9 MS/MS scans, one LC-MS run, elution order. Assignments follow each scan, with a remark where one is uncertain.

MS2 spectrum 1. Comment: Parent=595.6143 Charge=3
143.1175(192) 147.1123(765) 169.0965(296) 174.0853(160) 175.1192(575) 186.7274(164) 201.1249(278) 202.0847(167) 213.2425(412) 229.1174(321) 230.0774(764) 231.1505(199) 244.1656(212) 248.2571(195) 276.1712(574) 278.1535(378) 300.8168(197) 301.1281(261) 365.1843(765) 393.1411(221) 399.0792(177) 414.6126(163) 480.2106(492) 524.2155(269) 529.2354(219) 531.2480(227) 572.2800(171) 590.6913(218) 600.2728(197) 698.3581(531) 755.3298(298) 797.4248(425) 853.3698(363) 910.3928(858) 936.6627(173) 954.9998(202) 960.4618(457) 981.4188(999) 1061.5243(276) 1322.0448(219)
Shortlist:
1. FKVEYHAGGSTQN(deam)SMK, very high
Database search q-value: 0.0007
Fragment annotation: y_1 147.1123, b_2 276.1712, y_2 278.1535, y_3 365.1843, y_4 480.2106, internal VEYH 529.2354, y_14^2+ 755.3298, y_8 853.3698, y_9 910.3928, y_10 981.4188

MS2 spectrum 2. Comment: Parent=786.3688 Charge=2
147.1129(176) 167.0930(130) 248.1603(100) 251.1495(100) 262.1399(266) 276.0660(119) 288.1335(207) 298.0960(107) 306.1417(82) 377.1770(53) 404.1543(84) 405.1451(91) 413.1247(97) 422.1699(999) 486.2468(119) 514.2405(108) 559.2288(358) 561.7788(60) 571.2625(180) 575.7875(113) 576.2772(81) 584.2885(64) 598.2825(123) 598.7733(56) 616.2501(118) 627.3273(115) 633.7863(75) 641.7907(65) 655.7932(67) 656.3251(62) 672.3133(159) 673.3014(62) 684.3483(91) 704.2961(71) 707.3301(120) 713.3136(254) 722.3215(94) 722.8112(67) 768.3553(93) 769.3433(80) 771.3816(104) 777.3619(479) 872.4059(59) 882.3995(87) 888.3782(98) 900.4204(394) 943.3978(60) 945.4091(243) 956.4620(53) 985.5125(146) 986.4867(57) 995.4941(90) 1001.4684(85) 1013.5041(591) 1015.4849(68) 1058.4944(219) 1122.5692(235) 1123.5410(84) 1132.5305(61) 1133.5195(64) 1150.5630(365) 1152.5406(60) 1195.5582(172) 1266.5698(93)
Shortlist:
1. GTFAH(cam)LSELHC(cam)DK, low
2. GTFAHLSE(cam)LHC(cam)DK, very low
Fragment annotation for the leading candidate: y_1 147.1129, internal LH 251.1495, y_2 262.1399, internal C(cam)D 276.0660, b_3-H2O 288.1335, internal HC(cam) 298.0960, b_3 306.1417, b_4 377.1770, y_3-H2O 404.1543, y_3-NH3 405.1451, internal HC(cam)D 413.1247, y_3 422.1699, internal TFAH(cam) 514.2405, y_4 559.2288, b_5 571.2625, b_10^2+ 575.7875, y_9^2+ 598.2825, y_10^2+ 633.7863, b_11^2+ 655.7932, y_5 672.3133, b_6 684.3483, b_12-H2O^2+ 704.2961, y_11^2+ 707.3301, b_12^2+ 713.3136, b_7 771.3816, p-H2O^2+ 777.3619, b_8-H2O 882.3995, y_7 888.3782, b_8 900.4204, a_9 985.5125, b_9-H2O 995.4941, y_8 1001.4684, b_9 1013.5041, a_10 1122.5692, b_10 1150.5630, y_9 1195.5582, y_10 1266.5698

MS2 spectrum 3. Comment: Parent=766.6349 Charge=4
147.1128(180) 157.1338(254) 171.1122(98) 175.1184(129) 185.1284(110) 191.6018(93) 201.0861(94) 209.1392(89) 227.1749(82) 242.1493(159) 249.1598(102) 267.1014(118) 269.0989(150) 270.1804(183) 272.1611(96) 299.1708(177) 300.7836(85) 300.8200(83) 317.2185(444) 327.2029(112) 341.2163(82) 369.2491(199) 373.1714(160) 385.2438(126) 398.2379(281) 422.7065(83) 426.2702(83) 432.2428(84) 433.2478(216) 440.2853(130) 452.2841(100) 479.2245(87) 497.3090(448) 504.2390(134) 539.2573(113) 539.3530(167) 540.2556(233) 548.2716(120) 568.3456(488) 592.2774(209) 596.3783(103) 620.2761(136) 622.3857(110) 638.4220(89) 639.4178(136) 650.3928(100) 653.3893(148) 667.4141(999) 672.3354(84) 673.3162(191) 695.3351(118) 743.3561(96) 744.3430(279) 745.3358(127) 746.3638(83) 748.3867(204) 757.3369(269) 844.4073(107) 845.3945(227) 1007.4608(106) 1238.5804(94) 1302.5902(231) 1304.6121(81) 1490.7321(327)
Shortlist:
1. ALNDH(cam)HVYLEGTLLKPNM(ox)VTAGHAC(cam)TK, very low
2. ALNDHH(cam)VYLEGTLLKPNM(ox)VTAGHAC(cam)TK, very low
3. (cam)-ALNDHHVYLEGTLLKPNM(ox)VTAGHAC(cam)TK, very low
Fragment annotation for the leading candidate: y_1 147.1128, a_2 157.1338, b_2 185.1284, internal GTL 272.1611, b_3 299.1708, b_6^2+ 373.1714, internal GTLL 385.2438, b_7^2+ 422.7065, y_4 479.2245, b_8^2+ 504.2390, y_6 673.3162, b_12-H2O^2+ 695.3351, y_7 744.3430, b_6 745.3358, b_7 844.4073, y_8 845.3945, b_8 1007.4608, y_12 1302.5902

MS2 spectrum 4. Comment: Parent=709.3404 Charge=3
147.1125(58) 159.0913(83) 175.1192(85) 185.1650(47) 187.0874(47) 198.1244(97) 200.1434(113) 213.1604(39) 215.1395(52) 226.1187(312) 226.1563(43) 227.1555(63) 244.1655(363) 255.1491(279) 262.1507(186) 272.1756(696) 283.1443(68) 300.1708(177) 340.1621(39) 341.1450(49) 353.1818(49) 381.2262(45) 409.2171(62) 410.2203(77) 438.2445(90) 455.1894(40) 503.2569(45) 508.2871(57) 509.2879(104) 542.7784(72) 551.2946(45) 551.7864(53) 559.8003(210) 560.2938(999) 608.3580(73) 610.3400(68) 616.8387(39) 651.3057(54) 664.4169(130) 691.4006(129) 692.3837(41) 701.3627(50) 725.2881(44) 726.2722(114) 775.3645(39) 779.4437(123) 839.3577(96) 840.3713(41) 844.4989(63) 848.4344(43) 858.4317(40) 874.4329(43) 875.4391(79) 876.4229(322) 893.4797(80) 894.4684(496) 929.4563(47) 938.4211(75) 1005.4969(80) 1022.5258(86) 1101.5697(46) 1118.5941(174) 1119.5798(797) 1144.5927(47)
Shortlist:
1. ELQSQISDTSVVLSM(ox)DN(deam)SR, low
Fragment annotation: y_1 175.1192, a_2 215.1395, y_2 262.1507, b_3-H2O 353.1818, y_6 726.2722, y_7 839.3577, y_8 938.4211

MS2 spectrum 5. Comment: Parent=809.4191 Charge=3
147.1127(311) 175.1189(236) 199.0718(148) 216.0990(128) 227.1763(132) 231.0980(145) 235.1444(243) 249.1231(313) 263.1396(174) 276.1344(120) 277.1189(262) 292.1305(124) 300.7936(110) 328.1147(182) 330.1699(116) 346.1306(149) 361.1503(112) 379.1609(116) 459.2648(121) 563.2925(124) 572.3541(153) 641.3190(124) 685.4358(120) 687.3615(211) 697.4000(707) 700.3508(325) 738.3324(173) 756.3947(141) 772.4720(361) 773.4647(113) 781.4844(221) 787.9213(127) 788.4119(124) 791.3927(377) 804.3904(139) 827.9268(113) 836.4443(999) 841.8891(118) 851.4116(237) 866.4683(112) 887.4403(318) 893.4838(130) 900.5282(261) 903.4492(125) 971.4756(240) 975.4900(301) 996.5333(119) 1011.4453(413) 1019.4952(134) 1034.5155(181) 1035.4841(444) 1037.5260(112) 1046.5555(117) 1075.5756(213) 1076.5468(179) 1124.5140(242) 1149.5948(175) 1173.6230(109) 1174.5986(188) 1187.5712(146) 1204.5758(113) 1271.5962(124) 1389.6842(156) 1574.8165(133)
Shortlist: no peptide assigned

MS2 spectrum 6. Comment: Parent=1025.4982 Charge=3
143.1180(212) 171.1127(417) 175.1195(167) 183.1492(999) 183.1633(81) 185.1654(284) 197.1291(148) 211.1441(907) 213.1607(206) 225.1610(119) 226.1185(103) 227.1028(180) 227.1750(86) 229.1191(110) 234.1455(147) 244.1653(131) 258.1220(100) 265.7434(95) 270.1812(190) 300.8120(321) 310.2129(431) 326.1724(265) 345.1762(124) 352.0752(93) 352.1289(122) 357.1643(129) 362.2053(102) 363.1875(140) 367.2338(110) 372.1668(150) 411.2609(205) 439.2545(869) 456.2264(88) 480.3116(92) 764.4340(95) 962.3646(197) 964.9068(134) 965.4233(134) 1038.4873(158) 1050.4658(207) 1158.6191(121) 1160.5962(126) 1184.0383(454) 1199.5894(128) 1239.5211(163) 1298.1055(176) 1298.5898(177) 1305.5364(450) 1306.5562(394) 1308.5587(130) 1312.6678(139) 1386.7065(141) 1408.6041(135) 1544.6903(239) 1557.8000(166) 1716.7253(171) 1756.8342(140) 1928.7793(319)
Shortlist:
1. GLVPIVEPEVLPDGDHDLEHC(cam)QYVSEK, high
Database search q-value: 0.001
Fragment annotation: a_2 143.1180, b_2 171.1127, b_3 270.1812, internal LVP 310.2129, internal VEP 326.1724, y_3-H2O 345.1762, y_3 363.1875, b_4 367.2338, internal PIVE 439.2545, y_16^2+ 964.9068, y_8 1050.4658, y_20^2+ 1184.0383, y_12 1544.6903, y_14 1716.7253

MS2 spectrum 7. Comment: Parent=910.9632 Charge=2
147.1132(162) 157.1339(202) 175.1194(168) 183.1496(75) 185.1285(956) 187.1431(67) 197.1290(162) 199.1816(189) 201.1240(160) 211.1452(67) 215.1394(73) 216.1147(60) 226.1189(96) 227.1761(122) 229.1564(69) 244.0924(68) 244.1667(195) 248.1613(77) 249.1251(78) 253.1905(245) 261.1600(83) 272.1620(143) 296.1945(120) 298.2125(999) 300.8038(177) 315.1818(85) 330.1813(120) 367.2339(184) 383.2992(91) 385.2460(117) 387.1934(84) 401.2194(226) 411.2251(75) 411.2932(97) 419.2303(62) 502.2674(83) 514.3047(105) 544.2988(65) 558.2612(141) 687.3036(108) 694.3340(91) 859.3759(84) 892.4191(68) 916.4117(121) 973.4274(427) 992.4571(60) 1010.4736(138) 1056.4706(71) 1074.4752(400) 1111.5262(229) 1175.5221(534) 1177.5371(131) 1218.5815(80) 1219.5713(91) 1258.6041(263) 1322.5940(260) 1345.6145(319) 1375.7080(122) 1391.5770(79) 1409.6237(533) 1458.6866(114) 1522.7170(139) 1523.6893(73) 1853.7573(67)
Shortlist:
1. LALLSFTTGGTAEM(ox)YTK picked at isotope +1, very high
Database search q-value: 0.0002
Fragment annotation: y_1 147.1132, a_2 157.1339, b_2 185.1285, internal LL-CO 199.1816, internal LS 201.1240, internal LL 227.1761, y_2 248.1613, internal FT 249.1251, b_3 298.2125, a_4 383.2992, internal ALLS 385.2460, y_3 411.2251, b_4 411.2932, y_4 558.2612, y_5 687.3036, y_7 859.3759, y_8 916.4117, y_9 973.4274, y_10-CH4SO 1010.4736, y_10-H2O 1056.4706, y_10 1074.4752, y_11-CH4SO 1111.5262, y_11 1175.5221, y_12-CH4SO 1258.6041, y_12 1322.5940, y_13 1409.6237, y_14 1522.7170

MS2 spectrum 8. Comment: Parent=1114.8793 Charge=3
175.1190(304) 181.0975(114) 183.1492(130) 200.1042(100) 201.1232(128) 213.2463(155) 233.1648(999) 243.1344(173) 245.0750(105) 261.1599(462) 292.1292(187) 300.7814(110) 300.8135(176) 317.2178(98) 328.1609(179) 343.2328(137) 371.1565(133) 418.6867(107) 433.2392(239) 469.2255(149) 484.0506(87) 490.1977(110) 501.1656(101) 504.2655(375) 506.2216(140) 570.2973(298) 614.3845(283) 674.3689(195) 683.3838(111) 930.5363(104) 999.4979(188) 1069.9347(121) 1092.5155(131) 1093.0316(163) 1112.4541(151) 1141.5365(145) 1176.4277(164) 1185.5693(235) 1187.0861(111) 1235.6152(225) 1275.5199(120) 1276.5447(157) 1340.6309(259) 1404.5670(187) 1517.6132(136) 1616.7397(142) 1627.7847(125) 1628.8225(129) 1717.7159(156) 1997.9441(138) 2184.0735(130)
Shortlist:
1. VDYQTGPIVWGEPGTN(deam)GQHAFYQLIHQGTK, very low
2. VDYQTGPIVWGEPGTNGQ(deam)HAFYQLIHQGTK, very low
3. VDYQTGPIVWGEPGTNGQHAFYQ(deam)LIHQGTK, very low
Fragment annotation for the leading candidate: y_4 433.2392, b_4 506.2216, y_5 570.2973, y_6 683.3838, y_18^2+ 999.4979, y_20^2+ 1092.5155, y_21^2+ 1185.5693, y_18 1997.9441, y_20 2184.0735

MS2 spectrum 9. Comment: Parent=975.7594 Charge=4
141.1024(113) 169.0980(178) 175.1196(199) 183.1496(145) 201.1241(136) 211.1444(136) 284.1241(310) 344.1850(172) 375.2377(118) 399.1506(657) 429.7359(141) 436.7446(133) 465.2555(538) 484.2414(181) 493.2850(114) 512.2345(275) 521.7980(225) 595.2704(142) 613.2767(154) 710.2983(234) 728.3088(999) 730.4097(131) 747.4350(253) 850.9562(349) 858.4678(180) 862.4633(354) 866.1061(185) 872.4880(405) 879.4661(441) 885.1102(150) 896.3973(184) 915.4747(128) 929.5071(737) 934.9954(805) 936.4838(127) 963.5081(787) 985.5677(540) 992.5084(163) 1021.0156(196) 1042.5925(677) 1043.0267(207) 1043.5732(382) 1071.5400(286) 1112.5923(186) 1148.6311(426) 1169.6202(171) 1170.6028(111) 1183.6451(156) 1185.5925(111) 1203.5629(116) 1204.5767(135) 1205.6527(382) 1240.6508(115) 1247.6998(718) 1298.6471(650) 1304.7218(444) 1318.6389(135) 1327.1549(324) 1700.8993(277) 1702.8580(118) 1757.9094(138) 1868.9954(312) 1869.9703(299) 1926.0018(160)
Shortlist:
1. K(cam)GSITSVQAIYVPADDLTDPAPATTFAHLDATTVLSR, very low
Fragment annotation: internal PA-CO 141.1024, internal PA 169.0980, y_1 175.1196, internal SI 201.1241, internal PAD 284.1241, y_3 375.2377, internal PADD 399.1506, b_8^2+ 429.7359, b_9^2+ 465.2555, internal PADDL 512.2345, b_10^2+ 521.7980, b_7 730.4097, y_7 747.4350, y_16^2+ 850.9562, b_8 858.4678, y_8 862.4633, y_25^3+ 866.1061, b_9 929.5071, y_18^2+ 934.9954, y_19^2+ 992.5084, b_10 1042.5925, y_20^2+ 1043.0267, y_11 1183.6451, b_11 1205.6527, y_25^2+ 1298.6471, b_12 1304.7218, y_16 1700.8993, b_16 1702.8580, y_18 1868.9954

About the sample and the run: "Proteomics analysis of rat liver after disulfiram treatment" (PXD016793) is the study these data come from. The biological source of the sample is Rattus norvegicus. Proteins were digested with trypsin. For these measurements the instrument was Q Exactive and fragmentation was done by HCD.